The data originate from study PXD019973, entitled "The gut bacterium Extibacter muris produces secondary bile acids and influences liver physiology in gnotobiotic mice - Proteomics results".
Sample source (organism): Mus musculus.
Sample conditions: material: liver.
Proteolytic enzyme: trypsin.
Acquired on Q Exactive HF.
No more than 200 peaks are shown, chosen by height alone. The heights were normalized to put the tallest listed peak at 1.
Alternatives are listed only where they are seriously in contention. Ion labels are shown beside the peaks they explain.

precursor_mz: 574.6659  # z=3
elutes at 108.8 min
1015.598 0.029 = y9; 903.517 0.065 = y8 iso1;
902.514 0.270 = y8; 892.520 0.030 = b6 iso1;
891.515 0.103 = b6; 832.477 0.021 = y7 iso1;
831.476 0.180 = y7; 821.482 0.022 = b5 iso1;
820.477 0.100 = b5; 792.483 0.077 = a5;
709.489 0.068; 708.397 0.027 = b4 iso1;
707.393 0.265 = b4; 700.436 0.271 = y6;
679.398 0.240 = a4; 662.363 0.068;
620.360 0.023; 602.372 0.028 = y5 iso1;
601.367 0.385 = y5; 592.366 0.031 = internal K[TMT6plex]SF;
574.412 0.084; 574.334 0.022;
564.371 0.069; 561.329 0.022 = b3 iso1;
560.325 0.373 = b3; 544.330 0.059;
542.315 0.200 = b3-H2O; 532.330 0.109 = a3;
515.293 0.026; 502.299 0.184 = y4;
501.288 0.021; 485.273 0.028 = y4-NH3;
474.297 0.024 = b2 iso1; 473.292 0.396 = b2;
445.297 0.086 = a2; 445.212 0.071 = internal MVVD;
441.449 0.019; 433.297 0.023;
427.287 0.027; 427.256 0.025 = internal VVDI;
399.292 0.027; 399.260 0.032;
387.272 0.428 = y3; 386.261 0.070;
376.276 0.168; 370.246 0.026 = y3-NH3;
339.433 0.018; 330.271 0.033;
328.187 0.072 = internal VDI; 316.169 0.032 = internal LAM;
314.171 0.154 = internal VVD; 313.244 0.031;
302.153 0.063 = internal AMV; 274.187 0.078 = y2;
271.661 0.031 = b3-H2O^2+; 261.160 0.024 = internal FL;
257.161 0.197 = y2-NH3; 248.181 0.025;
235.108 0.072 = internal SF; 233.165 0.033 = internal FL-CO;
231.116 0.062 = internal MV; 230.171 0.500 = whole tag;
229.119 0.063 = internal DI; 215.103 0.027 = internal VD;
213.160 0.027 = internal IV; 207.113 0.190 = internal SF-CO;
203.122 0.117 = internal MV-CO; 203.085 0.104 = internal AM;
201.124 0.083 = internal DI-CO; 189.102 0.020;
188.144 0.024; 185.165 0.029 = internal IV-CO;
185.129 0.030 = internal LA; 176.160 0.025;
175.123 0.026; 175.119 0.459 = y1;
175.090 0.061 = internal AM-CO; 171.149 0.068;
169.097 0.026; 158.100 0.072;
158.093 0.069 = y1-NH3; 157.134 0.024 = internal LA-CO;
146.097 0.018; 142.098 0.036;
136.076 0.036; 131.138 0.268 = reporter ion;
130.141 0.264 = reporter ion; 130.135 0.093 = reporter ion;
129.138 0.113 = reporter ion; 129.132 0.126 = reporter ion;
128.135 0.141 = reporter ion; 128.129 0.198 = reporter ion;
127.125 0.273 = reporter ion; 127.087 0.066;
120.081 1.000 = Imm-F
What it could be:
1. DK[TMT6plex]SFLAMVVDIVR	99%
Modified residues: a TMT 6/10/11-plex tag on K2
Elemental formula: C75[13C]4H133N18[15N]O21S
Precursor error: +0.6 ppm
Cleavages seen: 11 of 12
Source protein: Pyridoxal kinase (Pdxk, Q8K183)
Taxon: Mus musculus
Order not fixed by the main ion series: D1-K2